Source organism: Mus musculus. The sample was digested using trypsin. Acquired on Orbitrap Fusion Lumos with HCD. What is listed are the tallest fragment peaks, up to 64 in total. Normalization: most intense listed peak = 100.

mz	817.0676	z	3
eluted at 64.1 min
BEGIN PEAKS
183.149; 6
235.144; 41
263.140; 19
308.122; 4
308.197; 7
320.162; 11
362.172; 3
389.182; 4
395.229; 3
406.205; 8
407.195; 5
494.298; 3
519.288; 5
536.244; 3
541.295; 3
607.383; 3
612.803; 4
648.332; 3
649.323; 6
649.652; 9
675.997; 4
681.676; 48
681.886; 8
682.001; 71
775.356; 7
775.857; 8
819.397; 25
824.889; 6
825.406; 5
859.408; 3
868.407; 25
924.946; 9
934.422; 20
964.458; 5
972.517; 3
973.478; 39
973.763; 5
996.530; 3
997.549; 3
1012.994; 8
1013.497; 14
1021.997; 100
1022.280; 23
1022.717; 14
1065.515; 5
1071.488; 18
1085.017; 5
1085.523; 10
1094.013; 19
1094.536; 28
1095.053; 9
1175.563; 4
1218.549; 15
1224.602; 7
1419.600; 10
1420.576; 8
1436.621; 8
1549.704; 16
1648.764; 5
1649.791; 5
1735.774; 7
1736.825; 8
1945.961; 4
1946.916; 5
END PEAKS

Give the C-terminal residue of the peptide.
R (arginine).

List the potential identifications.
  VYGSPPISVLW[Dioxidation]FHDGNEISSGR (90%)

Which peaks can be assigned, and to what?
mz,ion
406.205,y4
519.288,y5 +I
648.332,y6 +E
819.397,y8 +GN
934.422,y9 +D
1071.488,y10 +H
536.244,y10(2+)
1218.549,y11 +F
1436.621,y12 +W[Dioxidation]
1549.704,y13 +L
775.356,y13(2+)
1648.764,y14 +V
824.889,y14(2+)
868.407,y15(2+) +S
924.946,y16(2+) +I
1945.961,y17 +P
973.478,y17(2+)
1021.997,y18(2+) +P
1065.515,y19(2+) +S
1094.013,y20(2+) +G
1175.563,y21(2+) +Y
263.140,b2 +VY
320.162,b3 +G
407.195,b4 +S
1419.600,y12-NH3
859.408,y15-H2O(2+)
964.458,y17-H2O(2+)
1012.994,y18-H2O(2+)
1085.017,y20-H2O(2+)
1085.523,y20-NH3(2+)
389.182,b4-H2O
1013.497,b18-H2O(2+)
235.144,a2
308.122,internal YGS
308.197,internal PPI
395.229,internal SPPI
494.298,internal PPISV
607.383,internal PPISVL
775.857,y13(2+) 13C